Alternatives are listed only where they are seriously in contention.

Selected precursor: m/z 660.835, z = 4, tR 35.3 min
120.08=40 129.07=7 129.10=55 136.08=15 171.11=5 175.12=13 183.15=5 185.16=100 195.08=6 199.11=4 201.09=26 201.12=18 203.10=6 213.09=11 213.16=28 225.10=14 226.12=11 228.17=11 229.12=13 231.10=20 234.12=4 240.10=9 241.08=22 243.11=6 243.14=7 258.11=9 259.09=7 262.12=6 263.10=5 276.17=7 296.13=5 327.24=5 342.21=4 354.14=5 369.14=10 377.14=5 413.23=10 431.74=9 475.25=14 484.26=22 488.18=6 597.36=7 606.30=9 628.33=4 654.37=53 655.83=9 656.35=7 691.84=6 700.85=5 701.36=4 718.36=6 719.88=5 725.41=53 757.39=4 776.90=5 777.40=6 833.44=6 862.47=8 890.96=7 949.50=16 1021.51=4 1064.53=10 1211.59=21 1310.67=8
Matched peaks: 175.12 y1, 276.17 y2, 413.23 y3, 484.26 y4, 654.37 y6, 725.41 y7, 862.47 y8, 431.74 y8++, 949.50 y9, 475.25 y9++, 1064.53 y10, 1211.59 y11, 606.30 y11++, 1310.67 y12, 655.83 y12++, 719.88 y13++, 776.90 y14++, 833.44 y15++, 890.96 y16++, 1021.51 y18++, 213.16 b2, 234.12 y4-NH3++, 185.16 a2, 129.07 int(AG), 171.11 int(GI), 201.12 int(VE-CO), 225.10 int(SH), 228.17 int(KV), 229.12 int(VE), 231.10 int(EE-CO), 240.10 int(EQ-H2O), 241.08 int(EE-H2O), 243.11 int(QN), 243.14 int(NK), 258.11 int(EQ), 259.09 int(EE), 262.12 int(NF), 263.10 int(FD), 296.13 int(SHA), 377.14 int(NFD), 120.08 imm. F, 777.40 y14++ isotope
Match: LVEEQNFDLNKVFDSHAGIAHTR - very strong
PTMs: none | Chemical formula: C116H178N34O37 | Matched intensity: 75% | Bond coverage: 17 of 22 | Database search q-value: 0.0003 | Neutral mass: 2639.311 Da

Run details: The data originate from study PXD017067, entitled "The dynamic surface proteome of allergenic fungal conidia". Conditions of this sample: organism: Alternaria alternata; material: resting conidia. Digestion of the proteins employed trypsin. The mass spectrometer used for acquisition was Q Exactive.